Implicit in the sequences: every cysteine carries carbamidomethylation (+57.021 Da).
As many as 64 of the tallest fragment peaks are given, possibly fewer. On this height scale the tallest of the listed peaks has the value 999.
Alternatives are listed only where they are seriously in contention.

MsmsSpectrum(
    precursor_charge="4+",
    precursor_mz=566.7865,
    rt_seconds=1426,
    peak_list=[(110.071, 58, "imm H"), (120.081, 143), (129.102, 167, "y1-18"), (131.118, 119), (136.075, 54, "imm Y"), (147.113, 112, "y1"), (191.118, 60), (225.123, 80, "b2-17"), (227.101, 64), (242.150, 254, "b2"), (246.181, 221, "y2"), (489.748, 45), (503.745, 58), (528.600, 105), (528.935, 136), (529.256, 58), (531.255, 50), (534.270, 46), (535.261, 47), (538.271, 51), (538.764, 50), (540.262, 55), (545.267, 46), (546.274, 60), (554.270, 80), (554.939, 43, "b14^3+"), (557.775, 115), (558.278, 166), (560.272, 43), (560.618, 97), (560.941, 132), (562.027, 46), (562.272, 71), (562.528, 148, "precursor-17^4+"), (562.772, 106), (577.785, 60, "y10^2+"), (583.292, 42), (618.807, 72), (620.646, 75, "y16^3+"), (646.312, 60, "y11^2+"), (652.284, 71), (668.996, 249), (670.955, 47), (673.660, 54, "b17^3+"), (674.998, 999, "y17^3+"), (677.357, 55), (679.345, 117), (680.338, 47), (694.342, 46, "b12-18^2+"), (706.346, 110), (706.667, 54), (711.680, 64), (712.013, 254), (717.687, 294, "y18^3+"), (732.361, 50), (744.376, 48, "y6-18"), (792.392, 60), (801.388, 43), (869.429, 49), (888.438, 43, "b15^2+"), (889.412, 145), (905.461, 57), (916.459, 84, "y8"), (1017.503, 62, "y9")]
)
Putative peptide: LQYVRPSEHHTGPCLQDVK
Assignment confidence: near certain
Mods: only the fixed ones
Observed mass: 2263.117 Da
Order not shown by the fragments: V4-E8, G12-C14, Q16-D17

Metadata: Recorded for this sample: run type: standard. Precursors were fragmented using HCD. These are synthetic peptides, not a digest.